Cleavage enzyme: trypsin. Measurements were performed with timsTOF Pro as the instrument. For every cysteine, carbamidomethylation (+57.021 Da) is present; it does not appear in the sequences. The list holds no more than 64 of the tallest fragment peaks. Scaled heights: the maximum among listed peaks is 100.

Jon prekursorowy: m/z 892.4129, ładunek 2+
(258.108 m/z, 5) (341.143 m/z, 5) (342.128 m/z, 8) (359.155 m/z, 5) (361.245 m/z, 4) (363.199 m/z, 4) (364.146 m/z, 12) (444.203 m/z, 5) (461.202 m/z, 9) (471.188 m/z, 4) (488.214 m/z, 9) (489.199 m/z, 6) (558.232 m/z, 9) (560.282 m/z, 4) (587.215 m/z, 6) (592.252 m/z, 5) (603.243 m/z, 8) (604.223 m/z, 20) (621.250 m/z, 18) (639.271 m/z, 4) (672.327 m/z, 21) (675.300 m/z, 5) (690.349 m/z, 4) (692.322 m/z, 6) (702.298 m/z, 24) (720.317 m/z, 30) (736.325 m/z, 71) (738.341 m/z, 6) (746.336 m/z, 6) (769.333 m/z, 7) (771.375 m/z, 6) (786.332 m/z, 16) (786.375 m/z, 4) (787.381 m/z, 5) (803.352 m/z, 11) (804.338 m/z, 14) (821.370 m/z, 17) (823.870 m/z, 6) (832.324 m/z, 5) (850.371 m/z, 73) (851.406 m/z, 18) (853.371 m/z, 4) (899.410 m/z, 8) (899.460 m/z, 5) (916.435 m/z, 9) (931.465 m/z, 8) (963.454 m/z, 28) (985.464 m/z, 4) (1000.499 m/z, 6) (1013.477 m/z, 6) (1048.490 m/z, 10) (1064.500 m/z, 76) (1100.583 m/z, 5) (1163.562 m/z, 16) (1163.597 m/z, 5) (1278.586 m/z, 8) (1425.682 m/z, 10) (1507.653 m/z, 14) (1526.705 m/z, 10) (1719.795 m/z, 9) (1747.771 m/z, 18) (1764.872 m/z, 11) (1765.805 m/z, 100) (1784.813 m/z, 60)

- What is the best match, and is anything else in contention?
  QETFDVTLNPM[Oxidation]ETSR [99%]

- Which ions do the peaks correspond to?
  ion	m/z
y_3	363.199
y_5	639.271
y_6	736.325
y_7	850.371
y_8	963.454
y_9	1064.500
y_10	1163.562
y_11	1278.586
y_12	1425.682
y_13	1526.705
b_2	258.108
b_3	359.155
b_5	621.250
b_6	720.317
b_7	821.370
b_9	1048.490
y_6-CH4SO	672.327
y_7-CH4SO	786.375
y_8-CH4SO	899.460
y_9-CH4SO	1000.499
b_3-H2O	341.143
b_3-NH3	342.128
b_4-H2O	488.214
b_4-NH3	489.199
b_5-H2O	603.243
b_5-NH3	604.223
b_6-H2O	702.298
b_7-H2O	803.352
b_7-NH3	804.338
b_8-H2O	916.435
a_6	692.322
int(TFD)	364.146

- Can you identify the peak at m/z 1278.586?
  At m/z 1278.586: y_11, corresponding to the last 11 residues (DVTLNPMETSR), charge 1+.

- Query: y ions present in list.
  y3, y5, y6, y7, y8, y9, y10, y11, y12 and y13.